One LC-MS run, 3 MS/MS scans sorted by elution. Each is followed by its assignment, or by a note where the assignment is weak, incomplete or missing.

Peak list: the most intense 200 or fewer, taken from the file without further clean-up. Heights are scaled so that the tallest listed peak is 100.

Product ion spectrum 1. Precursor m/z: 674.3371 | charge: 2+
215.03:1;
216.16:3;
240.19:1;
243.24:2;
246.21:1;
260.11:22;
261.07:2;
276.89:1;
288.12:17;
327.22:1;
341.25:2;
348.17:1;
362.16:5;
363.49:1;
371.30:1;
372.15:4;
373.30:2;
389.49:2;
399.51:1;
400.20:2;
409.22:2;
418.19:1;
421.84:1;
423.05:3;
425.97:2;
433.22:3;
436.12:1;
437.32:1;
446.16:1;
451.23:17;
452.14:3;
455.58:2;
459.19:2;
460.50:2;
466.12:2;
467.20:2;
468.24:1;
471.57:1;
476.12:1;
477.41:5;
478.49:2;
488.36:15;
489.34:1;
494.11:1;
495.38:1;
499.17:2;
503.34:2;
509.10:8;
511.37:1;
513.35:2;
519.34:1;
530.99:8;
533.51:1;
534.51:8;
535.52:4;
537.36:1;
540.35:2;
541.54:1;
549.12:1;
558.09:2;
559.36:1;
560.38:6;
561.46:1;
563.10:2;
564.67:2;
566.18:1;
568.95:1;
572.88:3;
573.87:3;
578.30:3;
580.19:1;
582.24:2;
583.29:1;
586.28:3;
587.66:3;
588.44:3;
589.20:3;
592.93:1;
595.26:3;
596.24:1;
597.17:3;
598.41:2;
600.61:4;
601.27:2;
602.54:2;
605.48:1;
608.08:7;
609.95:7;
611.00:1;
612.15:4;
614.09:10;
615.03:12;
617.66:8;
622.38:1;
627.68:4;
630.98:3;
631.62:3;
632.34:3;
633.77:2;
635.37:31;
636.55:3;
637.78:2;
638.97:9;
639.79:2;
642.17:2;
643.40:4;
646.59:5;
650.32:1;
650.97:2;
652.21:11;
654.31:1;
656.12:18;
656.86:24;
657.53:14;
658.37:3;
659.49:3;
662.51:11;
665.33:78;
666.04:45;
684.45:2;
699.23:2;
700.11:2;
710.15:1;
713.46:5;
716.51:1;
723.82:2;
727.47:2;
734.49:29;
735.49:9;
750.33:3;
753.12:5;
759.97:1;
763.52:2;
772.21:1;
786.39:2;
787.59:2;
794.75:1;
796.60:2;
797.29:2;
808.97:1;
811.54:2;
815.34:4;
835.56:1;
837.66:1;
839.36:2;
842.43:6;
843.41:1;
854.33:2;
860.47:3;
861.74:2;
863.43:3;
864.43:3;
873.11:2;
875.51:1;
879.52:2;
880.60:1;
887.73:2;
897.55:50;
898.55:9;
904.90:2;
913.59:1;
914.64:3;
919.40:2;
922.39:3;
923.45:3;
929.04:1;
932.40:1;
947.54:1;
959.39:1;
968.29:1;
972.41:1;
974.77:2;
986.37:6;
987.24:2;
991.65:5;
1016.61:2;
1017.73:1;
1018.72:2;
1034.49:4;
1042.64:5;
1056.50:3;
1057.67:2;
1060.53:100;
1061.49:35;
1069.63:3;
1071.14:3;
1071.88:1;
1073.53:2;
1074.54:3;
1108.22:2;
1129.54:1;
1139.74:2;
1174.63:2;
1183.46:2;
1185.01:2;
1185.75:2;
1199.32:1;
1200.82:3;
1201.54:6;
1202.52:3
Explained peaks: 477.41 (y4), 534.51 (y5), 635.37 (y6), 734.49 (y7), 897.55 (y8), 1060.53 (y9), 530.99 (y9^2+), 288.12 (b2), 451.23 (b3), 713.46 (b5), 986.37 (b8), 1201.54 (b10), 1042.64 (y9-H2O), 433.22 (b3-H2O), 260.11 (a2), 586.28 (a4), 665.33 (prec-H2O^2+), 452.14 (b3 M+1), 478.49 (y4 M+1), 636.55 (y6 M+1), 735.49 (y7 M+1), 898.55 (y8 M+1), 987.24 (b8 M+1), 1061.49 (y9 M+1), 1202.52 (b10 M+1)
Peptide: C(+71.04)IYYVTGDSKK
Posterior probability: 90%
Alternative assignments: nothing close
Monoisotopic mass: 1346.6540 Da | Error: +4.2 ppm | Backbone bonds with an ion: 8 of 10 | Observed mass: 1346.660 Da

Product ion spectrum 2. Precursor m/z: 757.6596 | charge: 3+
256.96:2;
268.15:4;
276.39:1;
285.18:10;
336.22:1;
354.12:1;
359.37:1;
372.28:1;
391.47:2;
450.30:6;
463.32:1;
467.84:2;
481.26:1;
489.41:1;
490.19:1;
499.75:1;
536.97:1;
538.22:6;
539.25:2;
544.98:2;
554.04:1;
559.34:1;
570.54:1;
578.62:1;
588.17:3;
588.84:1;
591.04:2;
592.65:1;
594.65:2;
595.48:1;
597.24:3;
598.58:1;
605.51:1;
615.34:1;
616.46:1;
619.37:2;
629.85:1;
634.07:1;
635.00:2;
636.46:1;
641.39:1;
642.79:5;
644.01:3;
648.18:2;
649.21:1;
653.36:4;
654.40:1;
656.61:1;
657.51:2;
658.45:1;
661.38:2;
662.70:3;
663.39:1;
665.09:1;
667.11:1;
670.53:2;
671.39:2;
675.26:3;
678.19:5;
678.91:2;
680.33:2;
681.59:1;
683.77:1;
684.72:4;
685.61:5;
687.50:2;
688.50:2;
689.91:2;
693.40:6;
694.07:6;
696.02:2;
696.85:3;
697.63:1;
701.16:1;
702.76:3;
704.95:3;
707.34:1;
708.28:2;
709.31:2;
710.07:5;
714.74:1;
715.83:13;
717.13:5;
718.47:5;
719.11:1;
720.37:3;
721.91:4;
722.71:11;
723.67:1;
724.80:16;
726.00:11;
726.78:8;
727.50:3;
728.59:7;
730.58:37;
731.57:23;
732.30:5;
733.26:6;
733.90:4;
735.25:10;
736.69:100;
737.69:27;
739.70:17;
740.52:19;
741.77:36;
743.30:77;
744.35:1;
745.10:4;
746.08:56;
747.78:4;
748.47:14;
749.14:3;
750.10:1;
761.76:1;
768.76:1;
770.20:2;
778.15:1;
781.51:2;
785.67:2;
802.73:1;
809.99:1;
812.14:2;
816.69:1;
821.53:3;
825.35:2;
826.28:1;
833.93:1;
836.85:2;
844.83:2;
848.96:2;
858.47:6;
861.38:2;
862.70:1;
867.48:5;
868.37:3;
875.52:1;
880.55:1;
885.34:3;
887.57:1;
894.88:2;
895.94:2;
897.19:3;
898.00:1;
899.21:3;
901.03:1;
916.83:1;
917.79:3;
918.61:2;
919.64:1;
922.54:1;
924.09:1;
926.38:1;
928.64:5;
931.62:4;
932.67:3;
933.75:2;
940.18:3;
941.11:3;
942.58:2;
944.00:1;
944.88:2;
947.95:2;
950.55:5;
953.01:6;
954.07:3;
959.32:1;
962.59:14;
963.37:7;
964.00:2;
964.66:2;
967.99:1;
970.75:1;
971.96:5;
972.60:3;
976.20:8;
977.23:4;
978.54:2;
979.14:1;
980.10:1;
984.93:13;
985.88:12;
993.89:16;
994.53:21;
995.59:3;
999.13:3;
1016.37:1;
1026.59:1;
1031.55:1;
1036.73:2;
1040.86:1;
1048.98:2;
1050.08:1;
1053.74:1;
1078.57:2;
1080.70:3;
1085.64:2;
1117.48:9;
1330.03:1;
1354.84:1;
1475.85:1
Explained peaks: 538.22 (y4), 653.36 (y5), 950.55 (y16^2+), 993.89 (y17^2+), 285.18 (b2), 675.26 (b6), 732.30 (b7), 899.21 (b8), 746.08 (b13^2+), 867.48 (b15^2+), 1048.98 (b18^2+), 984.93 (y17-H2O^2+), 736.69 (b13-H2O^2+), 539.25 (y4 M+1), 654.40 (y5 M+1)
Peptide: FHSSESGEEM(+15.99)TTLKDYVTR and a calcium ion in place of two protons (+37.947 Da), position not fixed by the fragments
Posterior probability: 90%
Alternative assignments: nothing close
Observed mass: 2269.957 Da

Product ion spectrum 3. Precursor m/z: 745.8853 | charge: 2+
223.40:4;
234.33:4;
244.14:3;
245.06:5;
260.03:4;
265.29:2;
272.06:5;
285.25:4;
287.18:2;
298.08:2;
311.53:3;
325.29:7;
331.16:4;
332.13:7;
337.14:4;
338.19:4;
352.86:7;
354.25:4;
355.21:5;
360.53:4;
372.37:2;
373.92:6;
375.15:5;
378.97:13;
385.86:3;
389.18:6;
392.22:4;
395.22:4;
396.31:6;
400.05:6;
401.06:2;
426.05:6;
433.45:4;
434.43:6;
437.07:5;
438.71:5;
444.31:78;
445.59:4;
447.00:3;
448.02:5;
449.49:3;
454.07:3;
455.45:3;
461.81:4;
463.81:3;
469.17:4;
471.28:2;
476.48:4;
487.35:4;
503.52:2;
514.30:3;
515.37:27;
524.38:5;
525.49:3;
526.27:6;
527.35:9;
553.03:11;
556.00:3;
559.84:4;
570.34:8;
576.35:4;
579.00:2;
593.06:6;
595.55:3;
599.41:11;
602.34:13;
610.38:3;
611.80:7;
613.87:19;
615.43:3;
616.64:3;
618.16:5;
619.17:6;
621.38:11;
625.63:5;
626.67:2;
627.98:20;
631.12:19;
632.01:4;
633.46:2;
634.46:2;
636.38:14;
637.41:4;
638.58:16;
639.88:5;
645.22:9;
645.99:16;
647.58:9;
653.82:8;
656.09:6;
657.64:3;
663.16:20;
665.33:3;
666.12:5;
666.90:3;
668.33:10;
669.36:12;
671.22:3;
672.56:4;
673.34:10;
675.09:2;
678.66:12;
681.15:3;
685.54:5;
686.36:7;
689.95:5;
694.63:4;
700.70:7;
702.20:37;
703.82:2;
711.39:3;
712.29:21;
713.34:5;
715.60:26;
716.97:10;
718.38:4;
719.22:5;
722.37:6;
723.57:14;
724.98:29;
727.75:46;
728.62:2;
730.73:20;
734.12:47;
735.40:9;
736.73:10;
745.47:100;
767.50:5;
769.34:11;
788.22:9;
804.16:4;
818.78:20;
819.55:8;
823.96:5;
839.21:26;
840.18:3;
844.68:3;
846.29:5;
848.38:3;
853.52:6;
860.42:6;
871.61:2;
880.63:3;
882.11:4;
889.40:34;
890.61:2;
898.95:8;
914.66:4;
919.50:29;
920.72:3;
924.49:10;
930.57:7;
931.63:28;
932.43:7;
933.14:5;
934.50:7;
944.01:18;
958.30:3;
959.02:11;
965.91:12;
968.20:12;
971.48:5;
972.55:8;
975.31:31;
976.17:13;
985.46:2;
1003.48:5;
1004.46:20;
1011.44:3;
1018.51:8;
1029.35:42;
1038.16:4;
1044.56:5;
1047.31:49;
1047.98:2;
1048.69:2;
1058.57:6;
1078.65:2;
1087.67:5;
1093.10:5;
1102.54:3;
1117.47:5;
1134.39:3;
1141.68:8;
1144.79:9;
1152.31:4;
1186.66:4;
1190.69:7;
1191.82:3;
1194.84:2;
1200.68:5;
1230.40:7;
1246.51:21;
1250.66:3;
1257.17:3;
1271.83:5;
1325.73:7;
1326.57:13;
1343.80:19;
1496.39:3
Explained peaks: 444.31 (y4), 515.37 (y5), 715.60 (y7), 889.40 (y8), 1004.46 (y9), 1117.47 (y10), 1246.51 (y11), 245.06 (b2), 487.35 (b4), 602.34 (b5), 1047.31 (b9), 469.17 (b4-H2O), 1029.35 (b9-H2O), 1326.57 (b12-H2O), 736.73 (prec-H2O^2+)
Peptide: IMELDC(+71.04)TVAPLSK
Posterior probability: 70%
Alternative assignments: nothing close
Observed mass: 1489.756 Da

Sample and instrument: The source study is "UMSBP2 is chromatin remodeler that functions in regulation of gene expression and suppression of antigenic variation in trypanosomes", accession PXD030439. The specimen is from Trypanosoma brucei. Cell lysate passed over TbUMSBP2 affinity column; high-salt eluates separated by SDS-PAGE, bands excised and trypsin-digested; peptides analysed by LC-MS/MS on LTQ Orbitrap. Sample details: material: cell lysate; treatment: affinity pull-down with TbUMSBP2 bait; extract: high-salt eluate, SDS-PAGE gel band, tryptic digest. The protease used was trypsin. Mass spectrometer LTQ Orbitrap, fragmentation CID. MS2 resolution: low (0.5 m/z tolerance).